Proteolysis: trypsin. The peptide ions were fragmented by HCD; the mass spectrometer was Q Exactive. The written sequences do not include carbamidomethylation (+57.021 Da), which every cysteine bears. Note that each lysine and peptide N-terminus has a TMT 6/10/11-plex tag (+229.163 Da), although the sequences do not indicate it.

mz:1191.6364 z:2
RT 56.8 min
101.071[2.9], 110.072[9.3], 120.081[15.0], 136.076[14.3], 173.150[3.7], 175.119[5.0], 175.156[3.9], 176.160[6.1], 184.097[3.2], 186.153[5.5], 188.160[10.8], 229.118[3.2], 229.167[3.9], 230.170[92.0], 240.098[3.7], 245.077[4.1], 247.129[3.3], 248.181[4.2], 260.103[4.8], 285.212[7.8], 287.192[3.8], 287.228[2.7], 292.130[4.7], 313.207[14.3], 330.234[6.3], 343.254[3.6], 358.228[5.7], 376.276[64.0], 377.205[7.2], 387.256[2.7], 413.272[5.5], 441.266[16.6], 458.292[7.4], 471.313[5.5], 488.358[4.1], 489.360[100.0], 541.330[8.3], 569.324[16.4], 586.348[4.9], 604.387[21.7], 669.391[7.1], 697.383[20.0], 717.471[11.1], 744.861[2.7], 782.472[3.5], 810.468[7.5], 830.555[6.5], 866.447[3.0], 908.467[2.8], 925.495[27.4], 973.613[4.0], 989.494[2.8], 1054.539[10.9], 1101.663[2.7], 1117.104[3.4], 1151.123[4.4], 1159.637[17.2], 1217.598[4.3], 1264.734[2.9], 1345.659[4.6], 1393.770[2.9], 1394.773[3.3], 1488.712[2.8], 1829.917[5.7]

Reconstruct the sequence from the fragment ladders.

For precursor m/z 1191.6364 and charge 2+: neutral mass 2381.258 Da.

y ladder (C-terminus first), start = water + proton (19.018):
y1 376.276: +357.258 = K(+229.16)
y2 489.360: +113.084 = L/I
y3 604.387: +115.027 = D
y4 717.471: +113.084 = L/I
y5 830.555: +113.084 = L/I
y6 973.613: +143.058 = E(+14.02)
y7 1101.663: +128.050 = Q
y8 1264.734: +163.071 = Y
y9 1393.770: +129.036 = E
Final y -> MH+: 988.50 = unidentified residues

b series (read from the N-terminus; start 1.007, a proton):
b1 377.205: +376.198 = M(+15.99) with the terminal +229.16
b ion 989.494: +612.289 = unidentified residues

What the steps support is M[Oxidation]<612.289>EYQE[Methyl]LLDLK; they leave the rest open. Any L could be I.

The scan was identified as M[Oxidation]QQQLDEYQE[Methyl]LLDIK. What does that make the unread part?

- QQQLD: calculated 612.287, observed 612.289
Whole peptide: calculated 2381.255 Da, measured 2381.258.

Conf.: 0.90
Peak identities: 101.071 (imm. Q); 136.076 (imm. Y); 230.170 (tag ion); 376.276 (y1); 377.205 (b1); 441.266 (b2-64); 489.360 (y2); 569.324 (b3-64); 604.387 (y3); 697.383 (b4-64); 717.471 (y4); 810.468 (b5-64); 830.555 (y5); 925.495 (b6-64); 973.613 (y6); 989.494 (b6); 1054.539 (b7-64); 1101.663 (y7); 1159.637 (precursor-64(2+)); 1217.598 (b8-64); 1264.734 (y8); 1345.659 (b9-64); 1393.770 (y9); 1394.773 (y9 isotope); 1488.712 (b10-64); 1829.917 (b13-64)